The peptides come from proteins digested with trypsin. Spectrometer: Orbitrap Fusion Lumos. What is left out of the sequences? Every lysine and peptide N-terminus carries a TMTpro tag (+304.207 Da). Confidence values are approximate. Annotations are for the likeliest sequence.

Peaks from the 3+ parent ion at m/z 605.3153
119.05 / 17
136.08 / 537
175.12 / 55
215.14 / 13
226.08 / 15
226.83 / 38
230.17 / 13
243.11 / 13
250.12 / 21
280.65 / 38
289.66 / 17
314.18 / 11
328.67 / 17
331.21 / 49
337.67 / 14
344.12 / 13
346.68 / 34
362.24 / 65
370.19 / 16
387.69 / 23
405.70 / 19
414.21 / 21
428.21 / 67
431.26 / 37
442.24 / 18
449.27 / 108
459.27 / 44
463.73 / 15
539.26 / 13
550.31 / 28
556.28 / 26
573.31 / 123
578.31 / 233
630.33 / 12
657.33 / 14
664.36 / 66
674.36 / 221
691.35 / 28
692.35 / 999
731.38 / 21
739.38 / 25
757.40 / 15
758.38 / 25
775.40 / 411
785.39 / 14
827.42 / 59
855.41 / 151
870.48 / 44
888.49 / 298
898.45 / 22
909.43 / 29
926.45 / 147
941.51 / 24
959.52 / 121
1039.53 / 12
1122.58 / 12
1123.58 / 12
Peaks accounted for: y1 +R 175.12 | y3 +GV 331.21 | y4 +Q 459.27 | y5 +N 573.31 | y6 +T 674.36 | y7 +T 775.40 | y8 +L 888.49 | y9 +A 959.52 | y10 +Y 1122.58 | b1 +G 362.24 | b2 +S 449.27 | b3 +E 578.31 | b4 +N 692.35 | b5 +Y 855.41 | b6 +A 926.45 | b7 +L 1039.53 | y3-NH3 314.18 | y4-NH3 442.24 | y5-NH3 556.28 | y6-NH3 657.33 | y7-H2O 757.40 | y7-NH3 758.38 | y8-H2O 870.48 | y9-H2O 941.51 | b2-H2O 431.26 | b6-NH3 909.43 | a3 550.31 | a4 664.36 | a5 827.42 | a6 898.45 | internal-LT 215.14 | internal-NQ 243.11 | imm Y 136.08 | y10 iso1 1123.58
Best candidate: GSENYALTTNQGVR 0.99
Error: -2.8 ppm | Bond coverage: 12 of 13 | Residues the ladder does not order: G12-V13